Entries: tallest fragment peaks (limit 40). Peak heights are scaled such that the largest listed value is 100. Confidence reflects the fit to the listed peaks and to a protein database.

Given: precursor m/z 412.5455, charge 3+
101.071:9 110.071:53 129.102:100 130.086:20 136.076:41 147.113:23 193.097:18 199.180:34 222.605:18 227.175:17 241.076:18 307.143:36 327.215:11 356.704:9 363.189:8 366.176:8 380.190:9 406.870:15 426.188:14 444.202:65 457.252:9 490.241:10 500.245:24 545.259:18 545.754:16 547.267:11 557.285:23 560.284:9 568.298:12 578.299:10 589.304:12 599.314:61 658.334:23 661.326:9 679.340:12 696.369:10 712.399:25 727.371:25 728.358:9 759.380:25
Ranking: {"KQGYTTIHCGK": 0.99}
Elemental formula: C53H86N16O16S; Calculated monoisotopic mass: 1234.6128 Da; Error: +1.5 ppm; Matched intensity: 65%; Organism: Akkermansia muciniphila; Measured neutral mass: 1234.615 Da
Matched peaks:
129.102,y1-H2O
444.202,y4
110.071,Imm-H
136.076,Imm-Y
307.143,y3
759.380,y7
557.285,y5
147.113,y1
658.334,y6
130.086,y1-NH3
222.605,y4++
241.076,internal HC
545.259,b10++
545.754,y10-NH3++
406.870,prec-NH3+++
426.188,y4-H2O
679.340,b6
578.299,b5
490.241,y9++
380.190,y7++
661.326,b6-H2O
101.071,Imm-Q
560.284,b5-H2O
Probably mixed in: LLVHESK, 2+, precursor 413.25. Ions: b2 227.175, y3 363.189, y4 500.245, y5 599.314, y6 712.399

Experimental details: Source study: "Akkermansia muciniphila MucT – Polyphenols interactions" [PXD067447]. Sample organism: Akkermansia muciniphila ATCC BAA-835. The proteins underwent trypsin digestion. Fragmentation by HCD; spectra measured on Orbitrap Exploris 480.